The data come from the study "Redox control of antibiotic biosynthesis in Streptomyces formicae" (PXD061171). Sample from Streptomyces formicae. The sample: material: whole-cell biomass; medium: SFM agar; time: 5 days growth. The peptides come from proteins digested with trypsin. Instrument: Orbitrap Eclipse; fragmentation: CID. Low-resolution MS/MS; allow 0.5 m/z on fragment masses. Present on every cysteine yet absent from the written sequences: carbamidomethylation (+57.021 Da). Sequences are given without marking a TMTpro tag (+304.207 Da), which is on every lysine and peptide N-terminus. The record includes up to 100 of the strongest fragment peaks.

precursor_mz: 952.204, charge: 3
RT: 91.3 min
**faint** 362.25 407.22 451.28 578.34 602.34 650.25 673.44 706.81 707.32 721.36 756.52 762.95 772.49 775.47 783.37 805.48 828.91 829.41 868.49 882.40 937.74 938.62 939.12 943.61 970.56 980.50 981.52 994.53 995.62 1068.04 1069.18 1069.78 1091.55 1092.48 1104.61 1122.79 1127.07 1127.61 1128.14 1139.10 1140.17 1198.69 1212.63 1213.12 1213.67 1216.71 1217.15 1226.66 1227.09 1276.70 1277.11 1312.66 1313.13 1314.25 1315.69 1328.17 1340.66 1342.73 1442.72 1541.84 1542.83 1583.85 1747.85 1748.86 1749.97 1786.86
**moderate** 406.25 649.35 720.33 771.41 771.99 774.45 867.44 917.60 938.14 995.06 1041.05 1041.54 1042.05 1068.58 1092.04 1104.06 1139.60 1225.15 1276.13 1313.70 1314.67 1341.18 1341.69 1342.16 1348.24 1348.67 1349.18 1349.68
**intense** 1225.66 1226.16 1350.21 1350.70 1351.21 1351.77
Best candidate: TPVATPVVEDEKLFAAFQQR
Assignment confidence: 99%
Competing matches: -
Mods: only the fixed ones; Bond coverage: 16 of 19; Protein's organism: Streptomyces formicae; Neutral mass: 2853.590 Da; Order not fixed by the main ion series: P2-V3, P6-V7, V8-E9
What each peak is: {"b1": 406.25, "b1 13C": 407.22, "y4": 578.34, "b3": 602.34, "y5": 649.35, "y5 13C": 650.25, "b4": 673.44, "y6": 720.33, "y6 13C": 721.36, "b5-H2O": 756.52, "y10++": 771.41, "b5": 774.45, "b5 13C": 775.47, "y11++": 828.91, "y7": 867.44, "y7 13C": 868.49, "b12++": 938.14, "b7": 970.56, "y8": 980.50, "y8 13C": 981.52, "b13++": 995.06, "y15++": 1041.54, "b14++": 1068.58, "y16++": 1092.04, "b15++": 1104.06, "y17++": 1127.07, "b16++": 1139.60, "b9": 1198.69, "b17++": 1212.63, "y19++": 1225.66, "b18++": 1276.70, "b10": 1313.70, "b19++": 1341.18, "b11": 1442.72, "y10": 1541.84, "y10 13C": 1542.83}